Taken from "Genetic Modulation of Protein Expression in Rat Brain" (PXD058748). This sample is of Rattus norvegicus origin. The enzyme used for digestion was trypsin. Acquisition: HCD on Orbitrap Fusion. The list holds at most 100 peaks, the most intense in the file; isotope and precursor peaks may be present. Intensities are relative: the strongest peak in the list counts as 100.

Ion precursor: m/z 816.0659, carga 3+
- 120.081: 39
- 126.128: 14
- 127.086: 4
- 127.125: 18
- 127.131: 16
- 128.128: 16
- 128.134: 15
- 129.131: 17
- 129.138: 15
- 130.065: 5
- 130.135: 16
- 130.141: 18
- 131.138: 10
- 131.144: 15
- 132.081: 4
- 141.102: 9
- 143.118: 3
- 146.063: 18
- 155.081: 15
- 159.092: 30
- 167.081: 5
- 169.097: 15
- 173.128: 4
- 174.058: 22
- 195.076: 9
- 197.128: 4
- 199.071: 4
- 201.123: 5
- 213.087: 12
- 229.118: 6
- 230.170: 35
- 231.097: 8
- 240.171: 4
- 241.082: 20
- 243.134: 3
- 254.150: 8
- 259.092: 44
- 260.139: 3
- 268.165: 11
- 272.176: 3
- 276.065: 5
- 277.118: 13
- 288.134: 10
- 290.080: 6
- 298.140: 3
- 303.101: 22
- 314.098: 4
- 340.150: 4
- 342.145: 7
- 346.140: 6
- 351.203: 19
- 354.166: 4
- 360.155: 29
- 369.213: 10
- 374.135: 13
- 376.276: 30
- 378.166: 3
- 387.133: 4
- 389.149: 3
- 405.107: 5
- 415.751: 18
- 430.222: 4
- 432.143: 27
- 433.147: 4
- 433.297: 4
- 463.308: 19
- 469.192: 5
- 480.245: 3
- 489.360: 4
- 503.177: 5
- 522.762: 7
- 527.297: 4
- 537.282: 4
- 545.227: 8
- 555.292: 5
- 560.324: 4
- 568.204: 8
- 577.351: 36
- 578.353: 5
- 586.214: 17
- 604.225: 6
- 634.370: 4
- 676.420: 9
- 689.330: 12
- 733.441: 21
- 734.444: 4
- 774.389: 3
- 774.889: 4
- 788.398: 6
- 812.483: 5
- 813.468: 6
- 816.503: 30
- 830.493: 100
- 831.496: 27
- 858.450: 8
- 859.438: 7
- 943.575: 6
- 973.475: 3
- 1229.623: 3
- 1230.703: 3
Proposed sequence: (+42.01)-MEELDC(+57.02)EPAVTWIPGVNSK(+229.16)
Estimated confidence: confident
Chemical formula: C104[13C]4H169N24[15N]O35S2 | Theoretical neutral mass: 2445.1759 Da | Explained intensity: 57% | Bonds covered: 12 of 18 | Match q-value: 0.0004 | Precursor neutral mass: 2445.176 Da | Stretches of unproven order: D5-V10, T11-W12
Assignments: 126.128 reporter ion | 127.125 reporter ion | 127.131 reporter ion | 128.128 reporter ion | 128.134 reporter ion | 129.131 reporter ion | 129.138 reporter ion | 130.135 reporter ion | 130.141 reporter ion | 131.138 reporter ion | 131.144 reporter ion | 146.063 a1 | 159.092 imm(W) | 174.058 b1 | 230.170 cleaved tag | 254.150 internal-PGV | 268.165 internal-PAV | 298.140 internal-EPA | 303.101 b2 | 369.213 internal-PAVT | 376.276 y1 | 387.133 internal-C(+57.02)EP | 389.149 internal-LDC(+57.02) | 405.107 internal-DC(+57.02)E | 415.751 y6^2 | 432.143 b3 | 433.147 b3 isotope | 463.308 y2 | 545.227 b4 | 555.292 internal-PAVTW | 560.324 y3-NH3 | 577.351 y3 | 578.353 y3 isotope | 676.420 y4 | 733.441 y5 | 734.444 y5 isotope | 812.483 y6-H2O | 813.468 y6-NH3 | 830.493 y6 | 831.496 y6 isotope | 943.575 y7 | 1230.703 y9